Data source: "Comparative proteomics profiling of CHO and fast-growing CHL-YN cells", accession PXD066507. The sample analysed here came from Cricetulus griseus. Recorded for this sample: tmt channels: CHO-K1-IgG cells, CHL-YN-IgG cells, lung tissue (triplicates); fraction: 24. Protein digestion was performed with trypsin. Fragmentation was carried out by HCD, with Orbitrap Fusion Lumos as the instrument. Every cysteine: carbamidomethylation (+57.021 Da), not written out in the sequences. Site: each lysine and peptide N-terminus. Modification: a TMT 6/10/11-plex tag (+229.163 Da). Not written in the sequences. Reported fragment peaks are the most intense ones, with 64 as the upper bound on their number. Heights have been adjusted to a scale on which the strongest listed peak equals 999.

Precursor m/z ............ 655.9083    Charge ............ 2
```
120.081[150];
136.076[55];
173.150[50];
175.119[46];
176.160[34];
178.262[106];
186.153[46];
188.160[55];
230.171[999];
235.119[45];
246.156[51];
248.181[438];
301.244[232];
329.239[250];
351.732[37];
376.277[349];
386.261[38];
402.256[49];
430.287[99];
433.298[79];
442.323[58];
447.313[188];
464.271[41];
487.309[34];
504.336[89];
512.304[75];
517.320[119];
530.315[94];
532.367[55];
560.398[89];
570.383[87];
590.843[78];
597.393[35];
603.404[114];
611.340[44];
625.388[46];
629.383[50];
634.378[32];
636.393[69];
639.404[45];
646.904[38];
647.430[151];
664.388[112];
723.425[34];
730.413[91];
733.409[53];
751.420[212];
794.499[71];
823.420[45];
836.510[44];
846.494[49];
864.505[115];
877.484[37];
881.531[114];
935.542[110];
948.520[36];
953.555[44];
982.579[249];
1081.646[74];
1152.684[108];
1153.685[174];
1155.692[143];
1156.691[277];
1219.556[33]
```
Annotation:
376.277,y1+ +K
447.313,y2+ +A
560.398,y3+ +L
647.430,y4+ +S
794.499,y5+ +F
881.531,y6+ +S
982.579,y7+ +T
329.239,b1+ +V
430.287,b2+ +T
517.320,b3+ +S
664.388,b4+ +F
751.420,b5+ +S
864.505,b6+ +L
935.542,b7+ +A
733.409,b5-H2O+
846.494,b6-H2O+
301.244,a1+
636.393,a4+
723.425,a5+
836.510,a6+
646.904,p-H2O++
120.081,Imm-F
230.171,cleaved tag
Best candidate: VTSFSLAK
Estimated confidence: confident, 99%
Chemical formula: C55[13C]8H105N11[15N]2O16; Calculated monoisotopic mass: 1309.8011 Da; Bond coverage: 7 of 7; Precursor neutral mass: 1309.802 Da; Order taken from the database: none